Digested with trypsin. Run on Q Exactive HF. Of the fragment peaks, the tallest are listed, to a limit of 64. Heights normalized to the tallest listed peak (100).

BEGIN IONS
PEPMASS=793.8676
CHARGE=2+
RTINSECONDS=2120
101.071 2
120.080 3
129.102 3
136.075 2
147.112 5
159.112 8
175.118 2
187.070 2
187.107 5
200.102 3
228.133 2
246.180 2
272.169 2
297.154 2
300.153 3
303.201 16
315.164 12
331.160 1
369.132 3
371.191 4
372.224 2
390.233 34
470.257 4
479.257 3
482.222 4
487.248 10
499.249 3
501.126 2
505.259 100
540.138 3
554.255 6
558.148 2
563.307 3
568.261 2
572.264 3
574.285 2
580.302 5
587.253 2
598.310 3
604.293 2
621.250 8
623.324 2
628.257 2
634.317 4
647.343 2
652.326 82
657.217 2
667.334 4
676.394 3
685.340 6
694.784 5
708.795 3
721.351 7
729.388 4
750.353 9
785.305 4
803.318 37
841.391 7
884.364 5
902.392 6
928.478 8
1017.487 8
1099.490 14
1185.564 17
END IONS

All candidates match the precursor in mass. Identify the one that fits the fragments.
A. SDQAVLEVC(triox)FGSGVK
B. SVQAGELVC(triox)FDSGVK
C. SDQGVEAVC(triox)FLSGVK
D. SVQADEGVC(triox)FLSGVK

Answer: B
Count the b and y ions that match: 6 for A, 12 for B, 5 for C and 7 for D.

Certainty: 90%
Peak assignments:
101.071 immonium Q
120.080 immonium F
129.102 y1-H2O+
147.112 y1+
159.112 a2+
187.070 int(GE)
187.107 b2+
200.102 int(QA)
228.133 int(VQ)
246.180 y2+
297.154 b3-H2O+
300.153 int(GEL)
303.201 y3+
315.164 b3+
371.191 int(AGEL)
372.224 y4-H2O+
390.233 y4+
487.248 y5-H2O+
501.126 int(C(triox)FDS)
505.259 y5+
554.255 b6-H2O+
572.264 b6+
634.317 y6-H2O+
652.326 y6+
667.334 b7-H2O+
750.353 y14++
785.305 y7-H2O+
803.318 y7+
902.392 y8+